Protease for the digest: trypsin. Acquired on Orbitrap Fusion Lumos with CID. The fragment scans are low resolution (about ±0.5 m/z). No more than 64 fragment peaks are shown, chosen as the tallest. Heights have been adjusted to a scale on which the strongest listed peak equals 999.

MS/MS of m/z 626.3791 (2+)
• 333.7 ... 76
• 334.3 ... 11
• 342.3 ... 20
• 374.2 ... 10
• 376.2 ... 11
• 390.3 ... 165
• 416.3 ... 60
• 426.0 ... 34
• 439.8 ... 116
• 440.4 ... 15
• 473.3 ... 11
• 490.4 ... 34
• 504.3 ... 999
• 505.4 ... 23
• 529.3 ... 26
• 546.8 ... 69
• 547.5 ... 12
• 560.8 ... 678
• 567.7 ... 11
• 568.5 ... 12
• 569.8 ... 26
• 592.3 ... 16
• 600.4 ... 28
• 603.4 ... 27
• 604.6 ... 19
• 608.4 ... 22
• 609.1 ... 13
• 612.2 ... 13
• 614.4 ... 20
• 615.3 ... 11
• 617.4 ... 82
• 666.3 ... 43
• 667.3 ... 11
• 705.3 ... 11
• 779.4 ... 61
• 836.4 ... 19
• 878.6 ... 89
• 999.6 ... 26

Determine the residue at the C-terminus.
Leucine or isoleucine (L/I)

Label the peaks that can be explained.
b2 = 416.3, b3 = 529.3, b4 = 666.3, b4 2+ = 333.7, b5 = 779.4, b5 2+ = 390.3, b6 = 878.6, b6 2+ = 439.8, b7 2+ = 504.3, b8 2+ = 560.8, precursor-H2O 2+ = 617.4, b4 M+1 = 667.3

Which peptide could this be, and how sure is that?
[+229.1629]-ADIHLVELL (99%)

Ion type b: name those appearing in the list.
b2, b3, b4, b5, b6, b7 and b8.

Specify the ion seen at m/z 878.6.
m/z 878.6 is labelled b6, which refers to the first 6 residues (ADIHLV), charge 1+.